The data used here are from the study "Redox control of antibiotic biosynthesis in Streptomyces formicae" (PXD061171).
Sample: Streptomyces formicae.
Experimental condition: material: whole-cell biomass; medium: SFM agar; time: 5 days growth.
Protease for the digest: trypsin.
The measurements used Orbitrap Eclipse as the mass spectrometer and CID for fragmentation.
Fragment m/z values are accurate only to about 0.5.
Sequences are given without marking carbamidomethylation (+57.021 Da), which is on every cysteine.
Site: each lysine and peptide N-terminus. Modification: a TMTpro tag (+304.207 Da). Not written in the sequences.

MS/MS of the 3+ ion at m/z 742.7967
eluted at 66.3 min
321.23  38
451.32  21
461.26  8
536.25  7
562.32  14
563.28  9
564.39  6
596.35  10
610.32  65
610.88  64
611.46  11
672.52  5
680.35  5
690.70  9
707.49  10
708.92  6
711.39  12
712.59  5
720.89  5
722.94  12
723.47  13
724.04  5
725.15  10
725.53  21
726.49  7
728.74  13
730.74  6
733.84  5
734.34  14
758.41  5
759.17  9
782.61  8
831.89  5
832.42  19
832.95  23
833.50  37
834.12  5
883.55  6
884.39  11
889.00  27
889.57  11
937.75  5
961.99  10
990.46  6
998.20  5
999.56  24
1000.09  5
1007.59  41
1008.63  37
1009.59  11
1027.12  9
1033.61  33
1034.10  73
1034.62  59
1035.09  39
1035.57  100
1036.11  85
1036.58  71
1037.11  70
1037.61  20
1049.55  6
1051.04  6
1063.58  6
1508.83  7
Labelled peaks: y1 +K (451.32); y3 +FL (711.39); y4 +A (782.61); y6 +PQ (1007.59); y10 2+ (833.50); y11 2+ +T (883.55); b2 +GV (461.26); b3 +T (562.32); b7 2+ (610.32); b9 2+ +PQ (722.94); b10 2+ +A (758.41); b11 2+ +F (832.42); b12 2+ +L (889.00)
Peptide call: GVTPAGKPQAFLK - 99%
Formula: C85[13C]21H175N19[15N]6O25; Explained intensity: 21%; Cleavages seen: 7 of 12; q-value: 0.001; From protein: Glucose/Sorbosone dehydrogenase domain-containing protein (KY5_5667c, A0A291QGX3); Position in protein: 323-335; Organism: Streptomyces formicae; Residues whose order the peaks leave open: G1-V2, P4-K7, P8-Q9